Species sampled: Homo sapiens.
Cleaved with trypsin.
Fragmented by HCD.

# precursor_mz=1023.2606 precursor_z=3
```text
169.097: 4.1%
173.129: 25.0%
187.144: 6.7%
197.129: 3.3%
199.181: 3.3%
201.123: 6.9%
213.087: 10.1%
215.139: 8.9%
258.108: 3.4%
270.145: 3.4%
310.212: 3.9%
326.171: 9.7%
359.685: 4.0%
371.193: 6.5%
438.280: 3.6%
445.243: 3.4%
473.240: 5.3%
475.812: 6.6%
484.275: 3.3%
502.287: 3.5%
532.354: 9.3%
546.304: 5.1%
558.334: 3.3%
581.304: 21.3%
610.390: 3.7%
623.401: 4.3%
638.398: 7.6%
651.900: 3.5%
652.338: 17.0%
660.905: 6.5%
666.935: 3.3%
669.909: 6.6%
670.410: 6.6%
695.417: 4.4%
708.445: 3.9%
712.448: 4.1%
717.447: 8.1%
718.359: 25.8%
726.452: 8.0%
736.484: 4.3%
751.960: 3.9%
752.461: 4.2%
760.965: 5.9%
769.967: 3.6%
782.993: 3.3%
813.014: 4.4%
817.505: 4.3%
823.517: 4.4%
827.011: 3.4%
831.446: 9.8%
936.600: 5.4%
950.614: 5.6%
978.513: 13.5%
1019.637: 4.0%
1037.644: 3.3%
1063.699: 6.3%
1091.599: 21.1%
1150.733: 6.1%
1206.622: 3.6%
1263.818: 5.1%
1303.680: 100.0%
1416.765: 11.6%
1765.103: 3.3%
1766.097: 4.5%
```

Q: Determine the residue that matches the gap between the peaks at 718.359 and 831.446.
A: The two peaks differ by 113.087; this matches leucine or isoleucine (L/I), residue mass 113.084.

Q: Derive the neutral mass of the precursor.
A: 3066.760 Da [(m/z − 1.00728) × 3].

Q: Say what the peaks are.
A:
y11 1303.680
y6 718.359
a2 173.129
y5 581.304
y9 1091.599
y11^2 652.338
y8 978.513
y12 1416.765
internal-PD 213.087
y7 831.446
internal-IPD 326.171
internal-LT 215.139
b14-H2O^2 717.447
b14^2 726.452
b6 638.398
b2 201.123
internal-LT-CO 187.144
b11 1150.733
b15-H2O^2 760.965
b9 936.600
internal-PDIF 473.240
b12 1263.818
y9^2 546.304
b17 isotope 1766.097
b8 823.517
b7 695.417
b12-H2O^2 623.401
b16-H2O^2 817.505
internal-PA 169.097
y6^2 359.685
b10-H2O 1019.637
internal-PALR 438.280
b15^2 769.967
y10 1206.622
b17 1765.103
b10 1037.644
internal-LT-H2O 197.129

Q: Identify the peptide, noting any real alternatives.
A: SLPALRGKLTIITSSLIPDIFIHGFTTR (prob. 99%)

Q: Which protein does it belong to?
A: Purine nucleoside phosphorylase LACC1 (LACC1, Q8IV20), residues 170 to 197.

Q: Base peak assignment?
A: At m/z 1303.680: y11, corresponding to the last 11 residues (PDIFIHGFTTR), charge 1+.

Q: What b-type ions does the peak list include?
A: b2, b6, b7, b8, b9, b10, b11, b12, b14, b15 and b17.

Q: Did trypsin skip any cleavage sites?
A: 2 found, after R6 and K8.